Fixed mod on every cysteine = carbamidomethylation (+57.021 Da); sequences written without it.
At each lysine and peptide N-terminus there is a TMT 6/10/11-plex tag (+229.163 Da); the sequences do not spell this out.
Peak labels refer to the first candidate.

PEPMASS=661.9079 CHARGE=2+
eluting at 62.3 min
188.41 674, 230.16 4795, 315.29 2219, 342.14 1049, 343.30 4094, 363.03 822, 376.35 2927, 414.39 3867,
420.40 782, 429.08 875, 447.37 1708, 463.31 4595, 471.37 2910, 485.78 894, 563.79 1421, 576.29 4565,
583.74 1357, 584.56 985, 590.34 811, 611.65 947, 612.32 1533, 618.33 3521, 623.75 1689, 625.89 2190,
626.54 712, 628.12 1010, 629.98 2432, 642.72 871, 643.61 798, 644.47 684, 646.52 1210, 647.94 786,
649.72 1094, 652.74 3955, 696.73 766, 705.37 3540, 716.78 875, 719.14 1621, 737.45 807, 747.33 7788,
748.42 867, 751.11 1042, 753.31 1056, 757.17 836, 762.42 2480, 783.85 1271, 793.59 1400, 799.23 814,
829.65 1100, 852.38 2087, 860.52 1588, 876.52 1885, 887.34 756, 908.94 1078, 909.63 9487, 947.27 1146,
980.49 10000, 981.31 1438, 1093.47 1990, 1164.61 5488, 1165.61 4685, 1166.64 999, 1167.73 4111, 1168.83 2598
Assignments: 376.35 -> y(1) +K, 463.31 -> y(2) +S, 576.29 -> y(3) +L, 705.37 -> y(4) +E, 852.38 -> y(5) +F, 909.63 -> y(6) +G, 980.49 -> y(7) +A, 343.30 -> b(1) +L, 414.39 -> b(2) +A, 471.37 -> b(3) +G, 618.33 -> b(4) +F, 747.33 -> b(5) +E, 860.52 -> b(6) +L, 315.29 -> a(1), 652.74 -> prec-H2O++, 748.42 -> b(5) isotope, 981.31 -> y(7) isotope
Peptide: LAGFELSK
Certainty: 0.99
Other possibilities: nothing close
PTMs: only the fixed ones
Chemical formula: C56[13C]8H105N11[15N]2O16
Error: +0.1 ppm
Backbone bonds with an ion: 7 of 7
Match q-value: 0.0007
Stretches of unproven order: none

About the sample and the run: The study's record names Homo sapiens and Mus musculus. Conditions of this sample: material: sorted blood reticulocytes; method: TMT multiplexed, SPS-MS3 with FAIMS; fraction: BPRP fraction 04. The proteins were cleaved with trypsin. Fragmented using CID. Fragment masses are of low resolution, good to about 0.5 m/z.